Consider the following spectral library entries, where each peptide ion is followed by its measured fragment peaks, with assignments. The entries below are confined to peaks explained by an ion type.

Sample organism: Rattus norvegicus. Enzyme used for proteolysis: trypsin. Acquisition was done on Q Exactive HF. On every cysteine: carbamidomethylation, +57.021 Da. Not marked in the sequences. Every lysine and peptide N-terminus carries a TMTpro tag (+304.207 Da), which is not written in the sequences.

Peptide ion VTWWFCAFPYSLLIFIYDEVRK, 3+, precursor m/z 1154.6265
  120.0808/378 <imm F>
  159.0916/178 <imm W>
  305.2145/167 <whole tag>
  348.1556/158 <internal PYS>
  404.2828/428 <b1>
  451.3196/264 <y1>
  505.3308/364 <b2>
  691.4099/479 <b3>
  835.5315/204 <y4>
  849.4940/154 <a4>
  877.4887/630 <b4>
  1024.5581/557 <b5>
  1113.6256/276 <y6>
  1184.5875/222 <b6>
  1226.7073/263 <y7>
  1255.6229/462 <b7>
  1373.7759/462 <y8>
  1402.6934/678 <b8>
  1486.8588/457 <y9>
  1599.9409/334 <y10>
  1800.0583/193 <y12>
  2060.1770/999 <y14>
  2207.2358/234 <y15>
How sure: almost certain

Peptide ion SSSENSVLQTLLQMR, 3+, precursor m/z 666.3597
  175.1189/142 <y1>
  242.1500/89 <internal LQ>
  289.1328/42 <y2-NH3>
  306.1595/91 <y2>
  325.1872/66 <internal LQT-H2O>
  343.1976/47 <internal LQT>
  392.2466/76 <b1>
  434.2180/147 <y3>
  479.2788/108 <b2>
  547.3003/401 <y4>
  566.3104/205 <b3>
  660.3861/257 <y5>
  677.3428/74 <b4-H2O>
  695.3536/543 <b4>
  761.4340/604 <y6>
  809.3958/306 <b5>
  868.4337/97 <a6>
  871.4819/137 <y7-H2O>
  872.4680/172 <y7-NH3>
  878.4178/999 <b6-H2O>
  889.4923/681 <y7>
  896.4280/738 <b6>
  977.4828/186 <b7-H2O>
  984.5668/56 <y8-H2O>
  985.5574/91 <y8-NH3>
  995.4968/284 <b7>
  1002.5767/801 <y8>
  1101.6458/83 <y9>
  1108.5820/110 <b8>
How sure: almost certain

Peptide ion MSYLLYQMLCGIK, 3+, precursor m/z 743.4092
  136.0756/437 <imm Y>
  218.0593/27 <internal CG>
  249.1597/23 <internal YL-CO>
  260.1063/18 <internal QM>
  277.1547/25 <internal YL>
  292.1292/159 <internal YQ>
  305.2144/26 <whole tag>
  331.1434/26 <internal LCG>
  405.2132/25 <internal LYQ>
  436.2548/40 <b1>
  451.3197/417 <y1>
  523.2867/37 <b2>
  564.4037/100 <y2>
  621.4254/289 <y3>
  658.3544/29 <a3>
  686.3500/287 <b3>
  771.4391/40 <a4>
  781.4560/328 <y4>
  799.4337/806 <b4>
  884.5232/36 <a5>
  894.5404/113 <y5>
  912.5176/999 <b5>
  1025.5803/60 <y6>
  1047.5846/39 <a6>
  1075.5815/247 <b6>
  1203.6399/120 <b7>
  1334.6779/104 <b8>
How sure: almost certain

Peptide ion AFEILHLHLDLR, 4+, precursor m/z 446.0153
  110.0712/521 <imm H>
  120.0807/999 <imm F>
  175.1189/123 <y1>
  223.1554/215 <internal LH-CO>
  251.1505/407 <internal LH>
  271.1766/43 <y2-NH3>
  277.1189/38 <internal FE>
  288.2031/806 <y2>
  305.2145/162 <whole tag>
  348.2567/275 <a1>
  364.2344/184 <internal ILH>
  366.1776/71 <internal HLD>
  376.2516/844 <b1>
  403.2300/104 <y3>
  479.2616/58 <internal LHLD>
  495.3249/89 <a2>
  516.3141/116 <y4>
  523.3201/433 <b2>
  624.3680/76 <a3>
  652.3627/338 <b3>
  653.3726/702 <y5>
  765.4465/65 <b4>
  766.4568/624 <y6>
  878.5298/54 <b5>
  903.5158/455 <y7>
  1016.5995/193 <y8>
  1129.6832/45 <y9>
  1240.7162/70 <y10-H2O>
How sure: almost certain